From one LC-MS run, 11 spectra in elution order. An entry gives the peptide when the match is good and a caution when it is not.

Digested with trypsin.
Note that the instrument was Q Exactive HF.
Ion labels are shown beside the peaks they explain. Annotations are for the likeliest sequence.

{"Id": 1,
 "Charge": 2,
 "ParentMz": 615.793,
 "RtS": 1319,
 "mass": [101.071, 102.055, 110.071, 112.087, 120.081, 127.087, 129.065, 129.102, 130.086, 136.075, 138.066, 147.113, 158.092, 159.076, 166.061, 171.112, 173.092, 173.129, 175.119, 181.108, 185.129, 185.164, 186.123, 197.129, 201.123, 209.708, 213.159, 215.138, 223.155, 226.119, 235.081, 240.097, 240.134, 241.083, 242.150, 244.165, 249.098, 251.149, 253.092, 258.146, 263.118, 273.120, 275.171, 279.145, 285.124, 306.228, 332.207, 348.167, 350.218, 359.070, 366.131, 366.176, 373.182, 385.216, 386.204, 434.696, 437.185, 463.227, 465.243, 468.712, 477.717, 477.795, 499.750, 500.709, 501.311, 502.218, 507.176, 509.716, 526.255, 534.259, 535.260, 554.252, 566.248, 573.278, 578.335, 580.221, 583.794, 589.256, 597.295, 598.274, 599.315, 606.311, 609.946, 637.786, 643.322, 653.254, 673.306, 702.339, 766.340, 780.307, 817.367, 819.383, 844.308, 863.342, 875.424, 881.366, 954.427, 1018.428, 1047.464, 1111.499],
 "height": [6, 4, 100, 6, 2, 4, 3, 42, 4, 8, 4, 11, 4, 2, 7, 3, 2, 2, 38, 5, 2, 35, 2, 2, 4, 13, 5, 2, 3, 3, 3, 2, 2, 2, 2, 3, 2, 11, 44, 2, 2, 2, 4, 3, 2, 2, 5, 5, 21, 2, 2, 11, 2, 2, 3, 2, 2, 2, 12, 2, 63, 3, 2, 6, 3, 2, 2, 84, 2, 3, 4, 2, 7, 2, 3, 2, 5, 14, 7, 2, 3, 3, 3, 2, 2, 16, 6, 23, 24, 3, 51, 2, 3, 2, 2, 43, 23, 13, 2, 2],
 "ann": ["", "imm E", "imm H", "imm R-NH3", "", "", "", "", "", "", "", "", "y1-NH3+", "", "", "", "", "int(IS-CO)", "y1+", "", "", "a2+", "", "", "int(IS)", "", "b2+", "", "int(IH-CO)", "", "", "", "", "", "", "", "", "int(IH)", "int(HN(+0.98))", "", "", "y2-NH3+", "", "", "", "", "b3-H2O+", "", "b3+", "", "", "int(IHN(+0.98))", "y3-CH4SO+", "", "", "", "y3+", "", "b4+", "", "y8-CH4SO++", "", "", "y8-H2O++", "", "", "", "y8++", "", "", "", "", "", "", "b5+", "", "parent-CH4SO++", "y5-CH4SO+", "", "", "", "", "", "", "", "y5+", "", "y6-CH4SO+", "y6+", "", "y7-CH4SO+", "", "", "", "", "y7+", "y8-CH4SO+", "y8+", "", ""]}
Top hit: VIHN(+0.98)ISEM(+15.99)DR, probability 99%
Modifications: deamidation on N4 and oxidation on M8
Molecular formula: C50H83N15O19S
Bonds covered: 6 of 9

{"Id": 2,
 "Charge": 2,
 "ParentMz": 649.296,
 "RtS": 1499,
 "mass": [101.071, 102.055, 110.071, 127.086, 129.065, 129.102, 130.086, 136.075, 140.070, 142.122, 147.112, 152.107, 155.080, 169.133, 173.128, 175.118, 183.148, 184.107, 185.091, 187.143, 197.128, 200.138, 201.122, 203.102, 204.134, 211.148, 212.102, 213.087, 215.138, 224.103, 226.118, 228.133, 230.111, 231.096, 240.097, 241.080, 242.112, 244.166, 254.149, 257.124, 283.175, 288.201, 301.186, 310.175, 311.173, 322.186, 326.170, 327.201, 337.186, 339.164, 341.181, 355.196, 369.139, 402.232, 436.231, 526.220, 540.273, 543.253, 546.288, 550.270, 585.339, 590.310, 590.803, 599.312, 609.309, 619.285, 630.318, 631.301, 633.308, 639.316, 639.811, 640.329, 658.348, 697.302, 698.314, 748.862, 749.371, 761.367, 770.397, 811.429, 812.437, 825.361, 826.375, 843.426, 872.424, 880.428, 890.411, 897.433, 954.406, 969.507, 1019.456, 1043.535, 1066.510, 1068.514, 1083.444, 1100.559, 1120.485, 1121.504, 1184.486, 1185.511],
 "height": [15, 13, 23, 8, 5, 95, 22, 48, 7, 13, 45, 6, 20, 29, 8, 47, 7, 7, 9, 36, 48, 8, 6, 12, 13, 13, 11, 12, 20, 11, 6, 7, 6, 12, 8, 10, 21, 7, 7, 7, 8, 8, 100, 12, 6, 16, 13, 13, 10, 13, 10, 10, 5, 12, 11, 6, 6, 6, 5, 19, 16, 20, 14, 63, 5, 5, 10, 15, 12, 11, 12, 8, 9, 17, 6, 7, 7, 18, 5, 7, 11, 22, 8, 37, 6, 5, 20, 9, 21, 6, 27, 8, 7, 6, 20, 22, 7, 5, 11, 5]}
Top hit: unassigned

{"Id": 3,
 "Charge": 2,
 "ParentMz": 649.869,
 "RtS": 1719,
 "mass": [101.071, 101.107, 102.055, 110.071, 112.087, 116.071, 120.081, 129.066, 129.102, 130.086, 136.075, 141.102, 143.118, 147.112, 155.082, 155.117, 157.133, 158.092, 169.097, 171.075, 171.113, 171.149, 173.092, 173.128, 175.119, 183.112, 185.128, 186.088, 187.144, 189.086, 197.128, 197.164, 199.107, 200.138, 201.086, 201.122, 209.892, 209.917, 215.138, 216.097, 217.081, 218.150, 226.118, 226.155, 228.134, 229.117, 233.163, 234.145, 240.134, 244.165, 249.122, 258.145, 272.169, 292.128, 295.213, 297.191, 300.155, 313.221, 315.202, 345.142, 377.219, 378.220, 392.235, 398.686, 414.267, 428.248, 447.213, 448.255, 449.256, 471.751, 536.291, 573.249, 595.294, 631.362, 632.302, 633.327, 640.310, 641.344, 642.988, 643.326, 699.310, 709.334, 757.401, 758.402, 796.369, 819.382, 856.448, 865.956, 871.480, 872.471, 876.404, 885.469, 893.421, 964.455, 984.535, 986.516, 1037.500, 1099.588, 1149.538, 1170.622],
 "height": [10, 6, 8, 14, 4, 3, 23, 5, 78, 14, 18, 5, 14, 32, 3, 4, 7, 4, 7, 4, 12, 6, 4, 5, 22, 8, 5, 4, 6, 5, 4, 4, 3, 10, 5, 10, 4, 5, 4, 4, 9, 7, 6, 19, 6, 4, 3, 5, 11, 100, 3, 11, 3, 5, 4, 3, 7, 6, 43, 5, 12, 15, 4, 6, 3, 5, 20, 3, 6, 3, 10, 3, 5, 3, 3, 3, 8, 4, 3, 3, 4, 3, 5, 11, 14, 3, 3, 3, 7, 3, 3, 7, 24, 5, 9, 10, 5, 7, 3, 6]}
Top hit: not identified

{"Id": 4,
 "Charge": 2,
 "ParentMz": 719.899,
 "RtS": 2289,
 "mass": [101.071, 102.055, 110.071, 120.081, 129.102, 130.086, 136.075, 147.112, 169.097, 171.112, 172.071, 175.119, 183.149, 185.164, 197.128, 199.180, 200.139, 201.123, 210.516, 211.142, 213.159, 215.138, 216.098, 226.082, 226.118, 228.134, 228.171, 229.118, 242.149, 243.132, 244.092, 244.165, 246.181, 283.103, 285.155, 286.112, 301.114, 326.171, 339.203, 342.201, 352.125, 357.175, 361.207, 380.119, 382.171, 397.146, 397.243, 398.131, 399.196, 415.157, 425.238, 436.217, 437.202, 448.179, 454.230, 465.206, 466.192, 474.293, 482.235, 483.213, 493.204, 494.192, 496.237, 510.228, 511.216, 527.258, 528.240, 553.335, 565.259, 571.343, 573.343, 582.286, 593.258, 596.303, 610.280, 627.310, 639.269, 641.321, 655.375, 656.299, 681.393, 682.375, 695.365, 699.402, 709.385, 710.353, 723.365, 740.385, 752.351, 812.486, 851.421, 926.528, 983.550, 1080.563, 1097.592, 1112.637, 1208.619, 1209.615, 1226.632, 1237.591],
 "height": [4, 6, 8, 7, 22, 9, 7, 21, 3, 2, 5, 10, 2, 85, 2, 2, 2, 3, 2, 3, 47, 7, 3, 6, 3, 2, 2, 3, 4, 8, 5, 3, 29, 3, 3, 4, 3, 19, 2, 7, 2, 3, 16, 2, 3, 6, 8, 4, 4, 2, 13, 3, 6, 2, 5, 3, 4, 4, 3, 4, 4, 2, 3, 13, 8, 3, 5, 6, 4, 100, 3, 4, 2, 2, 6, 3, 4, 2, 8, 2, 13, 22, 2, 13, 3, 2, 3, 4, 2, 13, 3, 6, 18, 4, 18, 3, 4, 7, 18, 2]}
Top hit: unassigned

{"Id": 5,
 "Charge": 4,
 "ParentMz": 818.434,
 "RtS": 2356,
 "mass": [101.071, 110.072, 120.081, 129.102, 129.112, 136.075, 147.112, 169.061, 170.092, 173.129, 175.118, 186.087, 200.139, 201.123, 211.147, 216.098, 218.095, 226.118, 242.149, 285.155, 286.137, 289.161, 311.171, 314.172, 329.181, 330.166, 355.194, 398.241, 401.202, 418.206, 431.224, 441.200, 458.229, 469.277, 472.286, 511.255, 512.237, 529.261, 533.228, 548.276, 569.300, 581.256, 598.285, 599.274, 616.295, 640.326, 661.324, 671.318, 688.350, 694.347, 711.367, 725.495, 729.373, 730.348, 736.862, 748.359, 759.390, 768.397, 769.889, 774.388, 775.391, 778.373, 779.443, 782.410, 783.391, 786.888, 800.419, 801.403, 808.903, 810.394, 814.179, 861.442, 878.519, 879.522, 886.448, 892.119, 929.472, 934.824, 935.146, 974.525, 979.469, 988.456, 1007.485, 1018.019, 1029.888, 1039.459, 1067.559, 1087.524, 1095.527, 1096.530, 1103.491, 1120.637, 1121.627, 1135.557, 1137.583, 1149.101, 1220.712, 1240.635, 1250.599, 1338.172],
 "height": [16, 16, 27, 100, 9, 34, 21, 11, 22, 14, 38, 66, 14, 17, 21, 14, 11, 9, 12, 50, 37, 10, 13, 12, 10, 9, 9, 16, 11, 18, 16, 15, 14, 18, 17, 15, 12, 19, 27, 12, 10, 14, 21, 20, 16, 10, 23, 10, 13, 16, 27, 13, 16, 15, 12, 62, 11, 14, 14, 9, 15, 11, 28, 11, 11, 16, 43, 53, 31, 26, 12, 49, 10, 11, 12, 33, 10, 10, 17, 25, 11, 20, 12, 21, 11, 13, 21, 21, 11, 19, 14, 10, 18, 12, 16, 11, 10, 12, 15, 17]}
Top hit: unknown

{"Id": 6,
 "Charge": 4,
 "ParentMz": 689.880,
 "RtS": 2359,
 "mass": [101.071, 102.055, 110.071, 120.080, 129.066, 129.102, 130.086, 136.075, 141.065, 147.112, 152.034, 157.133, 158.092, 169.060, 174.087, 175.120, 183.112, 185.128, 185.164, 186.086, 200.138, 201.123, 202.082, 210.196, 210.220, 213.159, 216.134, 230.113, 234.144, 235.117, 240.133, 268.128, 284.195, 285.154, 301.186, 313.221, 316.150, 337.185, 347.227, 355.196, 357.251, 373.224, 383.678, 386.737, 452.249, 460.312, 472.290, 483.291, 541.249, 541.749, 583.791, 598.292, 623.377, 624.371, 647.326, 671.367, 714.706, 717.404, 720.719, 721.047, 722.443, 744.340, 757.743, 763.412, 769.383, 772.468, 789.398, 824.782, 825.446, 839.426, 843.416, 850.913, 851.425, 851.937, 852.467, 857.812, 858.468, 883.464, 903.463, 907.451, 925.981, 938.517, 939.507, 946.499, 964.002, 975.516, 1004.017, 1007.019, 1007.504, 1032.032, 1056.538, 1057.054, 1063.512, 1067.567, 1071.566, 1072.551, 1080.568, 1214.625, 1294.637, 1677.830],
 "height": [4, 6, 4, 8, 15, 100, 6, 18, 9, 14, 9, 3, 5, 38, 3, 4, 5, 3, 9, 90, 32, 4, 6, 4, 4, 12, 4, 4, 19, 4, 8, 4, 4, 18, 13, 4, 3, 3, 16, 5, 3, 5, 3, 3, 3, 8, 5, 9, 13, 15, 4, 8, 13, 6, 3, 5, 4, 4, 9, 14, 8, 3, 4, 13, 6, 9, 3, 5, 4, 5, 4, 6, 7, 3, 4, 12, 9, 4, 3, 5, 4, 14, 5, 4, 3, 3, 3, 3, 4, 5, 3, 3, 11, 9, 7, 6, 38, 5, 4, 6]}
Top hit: no peptide assigned

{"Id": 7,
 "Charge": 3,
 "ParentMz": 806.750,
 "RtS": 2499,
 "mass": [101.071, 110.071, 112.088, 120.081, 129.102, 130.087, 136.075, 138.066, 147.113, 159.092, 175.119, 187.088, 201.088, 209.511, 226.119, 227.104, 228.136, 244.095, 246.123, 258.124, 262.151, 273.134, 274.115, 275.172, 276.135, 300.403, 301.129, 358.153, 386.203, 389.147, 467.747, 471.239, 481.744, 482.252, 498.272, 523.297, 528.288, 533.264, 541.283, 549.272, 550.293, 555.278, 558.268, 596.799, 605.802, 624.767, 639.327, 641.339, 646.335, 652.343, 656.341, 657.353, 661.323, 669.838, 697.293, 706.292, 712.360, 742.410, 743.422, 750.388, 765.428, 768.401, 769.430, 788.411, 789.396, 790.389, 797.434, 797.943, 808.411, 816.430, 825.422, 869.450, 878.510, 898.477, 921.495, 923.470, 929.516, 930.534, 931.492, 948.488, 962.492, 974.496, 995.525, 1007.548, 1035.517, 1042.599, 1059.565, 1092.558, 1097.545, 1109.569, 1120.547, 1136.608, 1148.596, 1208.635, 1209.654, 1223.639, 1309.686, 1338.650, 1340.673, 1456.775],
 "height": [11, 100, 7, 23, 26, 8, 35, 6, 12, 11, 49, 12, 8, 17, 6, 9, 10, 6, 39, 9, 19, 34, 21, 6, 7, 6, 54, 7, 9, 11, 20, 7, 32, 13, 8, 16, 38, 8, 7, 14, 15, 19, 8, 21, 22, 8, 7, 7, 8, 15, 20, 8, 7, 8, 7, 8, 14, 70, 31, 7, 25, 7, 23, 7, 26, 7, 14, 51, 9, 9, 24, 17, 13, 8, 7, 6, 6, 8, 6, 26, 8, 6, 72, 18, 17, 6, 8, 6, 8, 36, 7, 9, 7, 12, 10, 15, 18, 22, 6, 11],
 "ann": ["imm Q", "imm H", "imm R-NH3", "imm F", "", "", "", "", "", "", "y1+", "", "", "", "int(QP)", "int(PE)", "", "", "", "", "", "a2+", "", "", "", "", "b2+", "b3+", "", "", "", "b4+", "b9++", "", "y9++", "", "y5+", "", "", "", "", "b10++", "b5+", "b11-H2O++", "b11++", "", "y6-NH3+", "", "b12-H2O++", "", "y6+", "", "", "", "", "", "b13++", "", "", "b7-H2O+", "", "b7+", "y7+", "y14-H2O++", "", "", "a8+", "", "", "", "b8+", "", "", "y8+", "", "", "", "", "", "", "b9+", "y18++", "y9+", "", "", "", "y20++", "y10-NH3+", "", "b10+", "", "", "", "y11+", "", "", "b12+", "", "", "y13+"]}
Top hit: H(+15.99)FGLSPLGHFTVNPEIQPGAQR, probability 70%

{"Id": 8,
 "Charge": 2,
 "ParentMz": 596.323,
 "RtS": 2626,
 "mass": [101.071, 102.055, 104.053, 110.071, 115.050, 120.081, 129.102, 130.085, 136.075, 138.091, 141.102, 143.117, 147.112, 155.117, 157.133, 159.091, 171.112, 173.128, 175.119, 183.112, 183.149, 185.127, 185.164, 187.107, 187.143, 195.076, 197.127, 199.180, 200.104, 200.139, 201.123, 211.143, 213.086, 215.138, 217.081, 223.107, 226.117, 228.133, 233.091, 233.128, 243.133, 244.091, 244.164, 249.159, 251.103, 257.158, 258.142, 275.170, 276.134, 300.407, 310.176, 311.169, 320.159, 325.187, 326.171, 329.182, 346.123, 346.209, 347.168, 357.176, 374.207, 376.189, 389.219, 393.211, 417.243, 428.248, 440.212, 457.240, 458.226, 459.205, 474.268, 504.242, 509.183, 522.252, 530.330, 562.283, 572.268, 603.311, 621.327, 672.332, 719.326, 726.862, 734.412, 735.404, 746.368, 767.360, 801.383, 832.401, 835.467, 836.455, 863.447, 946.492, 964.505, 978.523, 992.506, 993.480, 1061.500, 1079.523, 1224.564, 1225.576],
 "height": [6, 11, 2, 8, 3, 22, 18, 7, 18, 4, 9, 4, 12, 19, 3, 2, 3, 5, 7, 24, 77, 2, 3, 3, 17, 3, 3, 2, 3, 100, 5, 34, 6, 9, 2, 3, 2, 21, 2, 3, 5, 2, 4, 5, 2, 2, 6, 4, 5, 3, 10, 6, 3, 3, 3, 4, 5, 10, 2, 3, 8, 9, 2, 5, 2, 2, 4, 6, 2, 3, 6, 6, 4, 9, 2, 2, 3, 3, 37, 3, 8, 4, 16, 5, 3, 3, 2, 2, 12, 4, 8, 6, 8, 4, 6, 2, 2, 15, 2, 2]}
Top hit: none found

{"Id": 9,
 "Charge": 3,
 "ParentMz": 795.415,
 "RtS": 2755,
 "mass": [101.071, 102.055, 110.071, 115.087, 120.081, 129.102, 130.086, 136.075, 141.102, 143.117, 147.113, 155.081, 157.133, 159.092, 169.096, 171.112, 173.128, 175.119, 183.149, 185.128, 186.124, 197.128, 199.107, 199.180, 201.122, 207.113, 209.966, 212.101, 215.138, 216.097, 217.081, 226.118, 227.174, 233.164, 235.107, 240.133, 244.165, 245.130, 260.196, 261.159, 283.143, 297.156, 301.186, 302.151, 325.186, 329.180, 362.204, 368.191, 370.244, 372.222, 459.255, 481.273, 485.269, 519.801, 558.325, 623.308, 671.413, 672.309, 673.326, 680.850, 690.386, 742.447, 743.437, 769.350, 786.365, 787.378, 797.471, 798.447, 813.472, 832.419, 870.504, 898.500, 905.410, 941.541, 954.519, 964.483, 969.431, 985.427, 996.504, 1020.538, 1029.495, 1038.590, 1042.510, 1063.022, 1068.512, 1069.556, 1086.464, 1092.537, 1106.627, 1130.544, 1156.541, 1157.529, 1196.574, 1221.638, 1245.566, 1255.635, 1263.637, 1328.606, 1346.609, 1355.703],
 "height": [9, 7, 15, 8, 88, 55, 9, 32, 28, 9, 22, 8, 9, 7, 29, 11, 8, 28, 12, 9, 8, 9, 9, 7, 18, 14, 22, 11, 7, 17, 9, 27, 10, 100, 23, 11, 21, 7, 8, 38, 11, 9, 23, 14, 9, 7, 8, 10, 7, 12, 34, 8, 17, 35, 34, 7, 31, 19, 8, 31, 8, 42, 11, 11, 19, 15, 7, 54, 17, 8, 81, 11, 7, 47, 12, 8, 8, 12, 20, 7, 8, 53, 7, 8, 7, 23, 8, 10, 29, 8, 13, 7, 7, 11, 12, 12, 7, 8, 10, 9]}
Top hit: unknown

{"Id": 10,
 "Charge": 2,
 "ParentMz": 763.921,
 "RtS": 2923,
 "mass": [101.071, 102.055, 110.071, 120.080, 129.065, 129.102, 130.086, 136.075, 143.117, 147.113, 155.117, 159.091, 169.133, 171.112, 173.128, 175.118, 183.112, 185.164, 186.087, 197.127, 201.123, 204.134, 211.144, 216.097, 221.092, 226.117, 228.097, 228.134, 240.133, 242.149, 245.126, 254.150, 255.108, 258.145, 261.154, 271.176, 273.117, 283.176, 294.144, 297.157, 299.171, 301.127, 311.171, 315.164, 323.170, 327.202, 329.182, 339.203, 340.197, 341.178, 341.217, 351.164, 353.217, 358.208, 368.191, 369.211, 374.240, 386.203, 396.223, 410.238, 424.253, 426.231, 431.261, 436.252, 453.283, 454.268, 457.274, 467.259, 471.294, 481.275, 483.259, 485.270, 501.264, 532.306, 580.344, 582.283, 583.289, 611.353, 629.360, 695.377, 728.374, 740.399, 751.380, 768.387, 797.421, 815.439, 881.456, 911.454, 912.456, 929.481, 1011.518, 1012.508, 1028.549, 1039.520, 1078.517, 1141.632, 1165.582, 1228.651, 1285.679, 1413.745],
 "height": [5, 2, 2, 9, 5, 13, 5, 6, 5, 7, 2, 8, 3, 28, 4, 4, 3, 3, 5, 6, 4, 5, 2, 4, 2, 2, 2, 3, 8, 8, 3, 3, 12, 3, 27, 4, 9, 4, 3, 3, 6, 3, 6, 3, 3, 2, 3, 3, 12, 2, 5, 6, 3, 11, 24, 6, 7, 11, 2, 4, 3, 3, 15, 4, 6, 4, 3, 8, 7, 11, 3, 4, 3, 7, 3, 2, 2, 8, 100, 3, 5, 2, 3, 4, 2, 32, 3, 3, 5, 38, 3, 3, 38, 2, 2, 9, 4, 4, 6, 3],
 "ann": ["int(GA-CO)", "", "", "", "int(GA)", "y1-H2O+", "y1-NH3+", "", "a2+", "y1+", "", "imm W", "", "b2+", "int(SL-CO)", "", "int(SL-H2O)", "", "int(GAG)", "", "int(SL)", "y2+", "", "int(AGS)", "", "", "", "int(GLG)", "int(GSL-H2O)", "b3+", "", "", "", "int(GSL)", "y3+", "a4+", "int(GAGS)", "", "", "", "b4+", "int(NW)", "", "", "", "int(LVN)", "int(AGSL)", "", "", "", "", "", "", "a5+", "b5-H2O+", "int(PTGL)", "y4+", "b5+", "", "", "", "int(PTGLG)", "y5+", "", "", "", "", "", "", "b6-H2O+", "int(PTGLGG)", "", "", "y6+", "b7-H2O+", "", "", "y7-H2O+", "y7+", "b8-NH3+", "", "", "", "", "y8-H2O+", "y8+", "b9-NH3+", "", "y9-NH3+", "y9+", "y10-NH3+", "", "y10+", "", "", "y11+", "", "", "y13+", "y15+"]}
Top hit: IGAGSLVNWPTGLGGK, probability 75%

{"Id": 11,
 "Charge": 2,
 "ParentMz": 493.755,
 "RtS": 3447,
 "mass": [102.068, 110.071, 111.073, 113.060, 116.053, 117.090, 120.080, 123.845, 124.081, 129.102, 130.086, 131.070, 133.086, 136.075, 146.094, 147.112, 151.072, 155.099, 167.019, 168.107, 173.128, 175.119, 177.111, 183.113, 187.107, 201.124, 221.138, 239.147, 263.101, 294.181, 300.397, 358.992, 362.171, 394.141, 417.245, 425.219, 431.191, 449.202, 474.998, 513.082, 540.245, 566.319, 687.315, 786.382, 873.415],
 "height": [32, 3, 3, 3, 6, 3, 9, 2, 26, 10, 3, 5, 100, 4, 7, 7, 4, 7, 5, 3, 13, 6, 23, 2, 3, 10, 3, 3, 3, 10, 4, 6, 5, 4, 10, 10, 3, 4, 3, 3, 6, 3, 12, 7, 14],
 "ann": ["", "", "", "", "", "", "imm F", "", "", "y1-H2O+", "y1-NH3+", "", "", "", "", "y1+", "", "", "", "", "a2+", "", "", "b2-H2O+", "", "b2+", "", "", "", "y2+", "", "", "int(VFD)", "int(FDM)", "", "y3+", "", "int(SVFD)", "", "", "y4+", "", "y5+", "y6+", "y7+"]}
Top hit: ISVFDMFK, probability 99%
Modifications: none
Molecular formula: C47H71N9O12S
Bonds covered: 7 of 7
Cleavage: one end was not made by the enzyme